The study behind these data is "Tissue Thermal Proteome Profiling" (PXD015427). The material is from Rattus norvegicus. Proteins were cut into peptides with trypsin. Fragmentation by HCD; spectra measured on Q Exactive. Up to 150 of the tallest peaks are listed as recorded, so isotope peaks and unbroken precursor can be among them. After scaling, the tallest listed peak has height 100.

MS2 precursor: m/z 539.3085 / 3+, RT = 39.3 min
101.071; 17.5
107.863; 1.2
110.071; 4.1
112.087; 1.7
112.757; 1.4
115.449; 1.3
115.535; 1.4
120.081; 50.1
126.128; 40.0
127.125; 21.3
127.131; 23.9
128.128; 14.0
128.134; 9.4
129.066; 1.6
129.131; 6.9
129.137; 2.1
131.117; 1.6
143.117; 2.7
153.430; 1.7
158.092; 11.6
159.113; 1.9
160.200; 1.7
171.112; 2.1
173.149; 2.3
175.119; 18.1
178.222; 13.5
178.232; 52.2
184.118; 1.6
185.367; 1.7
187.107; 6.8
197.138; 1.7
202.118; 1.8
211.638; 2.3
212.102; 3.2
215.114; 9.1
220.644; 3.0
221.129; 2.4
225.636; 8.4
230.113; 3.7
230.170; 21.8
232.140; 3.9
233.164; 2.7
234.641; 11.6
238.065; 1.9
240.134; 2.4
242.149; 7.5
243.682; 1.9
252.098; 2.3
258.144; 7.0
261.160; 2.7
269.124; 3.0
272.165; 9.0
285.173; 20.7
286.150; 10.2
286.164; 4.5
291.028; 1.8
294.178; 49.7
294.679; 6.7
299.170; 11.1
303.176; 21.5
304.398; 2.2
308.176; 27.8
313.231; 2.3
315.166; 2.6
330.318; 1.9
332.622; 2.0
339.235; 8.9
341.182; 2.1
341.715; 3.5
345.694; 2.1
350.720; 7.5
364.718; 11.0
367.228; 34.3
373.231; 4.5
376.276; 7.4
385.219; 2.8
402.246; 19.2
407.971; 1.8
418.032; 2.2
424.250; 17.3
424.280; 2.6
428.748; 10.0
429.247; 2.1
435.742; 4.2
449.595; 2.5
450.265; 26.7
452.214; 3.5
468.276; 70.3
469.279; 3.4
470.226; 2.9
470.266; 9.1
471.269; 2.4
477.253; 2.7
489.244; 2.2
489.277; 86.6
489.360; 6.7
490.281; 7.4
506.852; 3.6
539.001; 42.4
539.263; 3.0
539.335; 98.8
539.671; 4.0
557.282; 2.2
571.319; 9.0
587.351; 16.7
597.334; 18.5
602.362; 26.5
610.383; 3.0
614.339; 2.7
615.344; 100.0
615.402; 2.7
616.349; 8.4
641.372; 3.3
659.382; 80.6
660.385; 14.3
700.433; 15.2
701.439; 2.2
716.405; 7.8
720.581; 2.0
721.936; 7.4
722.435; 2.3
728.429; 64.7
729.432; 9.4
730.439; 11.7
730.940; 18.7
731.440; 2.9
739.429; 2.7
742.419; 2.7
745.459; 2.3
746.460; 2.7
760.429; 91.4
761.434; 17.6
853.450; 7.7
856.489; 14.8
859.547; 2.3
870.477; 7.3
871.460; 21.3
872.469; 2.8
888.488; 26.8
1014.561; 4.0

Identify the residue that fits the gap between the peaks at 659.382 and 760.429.
They sit 101.047 apart, and that matches threonine (T) (residue mass 101.048).

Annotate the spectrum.
immonium Q = 101.071, immonium H = 110.071, immonium R-NH3 = 112.087, immonium F = 120.081, reporter = 126.128, reporter = 127.125, reporter = 127.131, reporter = 128.128, reporter = 128.134, internal-AG = 129.066, reporter = 129.131, reporter = 129.137, internal-GL-CO = 143.117, y1-NH3 = 158.092, internal-SV-CO = 159.113, internal-GL = 171.112, y1 = 175.119, b1(2+) = 184.118, internal-SV = 187.107, internal-QT-CO = 202.118, internal-QT-H2O = 212.102, y2-NH3 = 215.114, b2-H2O(2+) = 225.636, internal-QT = 230.113, whole tag = 230.170, y2 = 232.140, internal-FL-CO = 233.164, b2(2+) = 234.641, internal-GLS-H2O = 240.134, internal-LQ = 242.149, internal-GLS = 258.144, internal-FL = 261.160, y3-NH3 = 286.150, b3-H2O(2+) = 299.170, y3 = 303.176, b3(2+) = 308.176, internal-SVAG = 315.166, a1 = 339.235, b4(2+) = 364.718, b1 = 367.228, y4-NH3 = 385.219, y4 = 402.246, b5(2+) = 428.748, b5(2+)+i = 429.247, y9-H2O(2+) = 435.742, b2-H2O = 450.265, b2 = 468.276, b2+i = 469.279, b6-H2O(2+) = 470.266, y5 = 489.277, y5+i = 490.281, a3 = 587.351, b3-H2O = 597.334, y6 = 602.362, b3 = 615.344, b3+i = 616.349, y7-H2O = 641.372, y7 = 659.382, y7+i = 660.385, a4 = 700.433, a4+i = 701.439, b4 = 728.429, b4+i = 729.432, y8-H2O = 742.419, y8 = 760.429, y8+i = 761.434, b5 = 856.489, y9-H2O = 870.477, y9-NH3 = 871.460, y9-NH3+i = 872.469, y9 = 888.488, b7 = 1014.561

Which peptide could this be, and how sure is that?
(tmt)-HTFLQTGLSVAGR
Chance of being right: 99%

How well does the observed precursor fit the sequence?
The expected m/z is 539.3088, making the error -0.5 ppm.

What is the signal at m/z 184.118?
m/z 184.118 represents b1(2+), namely the first residue (H), charge 2+.